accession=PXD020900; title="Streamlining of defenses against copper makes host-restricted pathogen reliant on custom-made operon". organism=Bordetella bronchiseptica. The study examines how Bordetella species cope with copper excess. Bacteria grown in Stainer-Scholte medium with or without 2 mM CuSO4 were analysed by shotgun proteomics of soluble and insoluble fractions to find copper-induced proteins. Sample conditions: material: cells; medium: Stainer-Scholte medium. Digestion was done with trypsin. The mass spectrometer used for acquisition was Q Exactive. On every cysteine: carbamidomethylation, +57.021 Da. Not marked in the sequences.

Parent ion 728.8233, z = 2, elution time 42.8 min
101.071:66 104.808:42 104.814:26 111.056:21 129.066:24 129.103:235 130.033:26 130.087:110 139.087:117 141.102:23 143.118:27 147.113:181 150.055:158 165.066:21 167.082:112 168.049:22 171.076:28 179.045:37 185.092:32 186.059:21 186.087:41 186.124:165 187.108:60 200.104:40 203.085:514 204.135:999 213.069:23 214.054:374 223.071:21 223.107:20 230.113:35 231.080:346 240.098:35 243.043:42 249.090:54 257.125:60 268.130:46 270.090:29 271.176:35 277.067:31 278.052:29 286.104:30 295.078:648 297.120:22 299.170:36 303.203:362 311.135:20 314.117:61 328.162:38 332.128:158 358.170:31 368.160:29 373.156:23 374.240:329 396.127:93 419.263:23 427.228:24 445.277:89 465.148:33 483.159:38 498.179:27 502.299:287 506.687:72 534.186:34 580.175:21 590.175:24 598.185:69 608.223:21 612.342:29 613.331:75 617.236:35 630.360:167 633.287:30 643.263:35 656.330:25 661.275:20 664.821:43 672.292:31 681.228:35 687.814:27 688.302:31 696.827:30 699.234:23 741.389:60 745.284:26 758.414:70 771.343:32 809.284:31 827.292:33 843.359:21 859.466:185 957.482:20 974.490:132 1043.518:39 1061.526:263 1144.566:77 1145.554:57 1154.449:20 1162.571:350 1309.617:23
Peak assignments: 204.135 -> y2, 295.078 -> b2, 303.203 -> y3, 1162.571 -> y12, 231.080 -> b2-CH4SO, 374.240 -> y4, 502.299 -> y6, 1061.526 -> y11, 129.103 -> y1-H2O, 859.466 -> y9, 147.113 -> y1, 630.360 -> y7, 186.124 -> y2-H2O, 332.128 -> b3-CH4SO, 974.490 -> y10, 130.087 -> y1-NH3, 396.127 -> b3, 445.277 -> y5, 1144.566 -> y12-H2O, 613.331 -> y7-NH3, 758.414 -> y8, 598.185 -> b5, 101.071 -> imm(Q), 741.389 -> y8-NH3, 257.125 -> QQ internal, 187.108 -> y2-NH3, 1145.554 -> y12-NH3, 249.090 -> M[Oxidation]T internal, 186.087 -> QG internal, 200.104 -> GAA internal, 1043.518 -> y11-H2O, 328.162 -> QGAA internal, 483.159 -> b4, 299.170 -> GAAV internal, 681.228 -> b6-H2O, 230.113 -> TQ internal, 534.186 -> b5-CH4SO, 465.148 -> b4-H2O, 827.292 -> b7, 809.284 -> b7-H2O, 358.170 -> TQQ internal, 277.067 -> b2-H2O, 696.827 -> precursor-CH4SO++, 129.066 -> GA internal, 1309.617 -> y13, 699.234 -> b6, 580.175 -> b5-H2O, 1154.449 -> b11
Candidate: M[Oxidation]M[Oxidation]TSDTQQGAAVGK (firm)
Modified residues: oxidation on M1 and oxidation on M2; Chemical formula: C56H97N17O24S2; Error: -0.9 ppm; Intensity explained: 71%; Bond coverage: 13 of 13; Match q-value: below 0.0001; Source protein: Receptor family ligand-binding protein (L490_1822, A0ABR4RCL6); Location: 176-189; Observed mass: 1455.632 Da; Order not fixed by the main ion series: none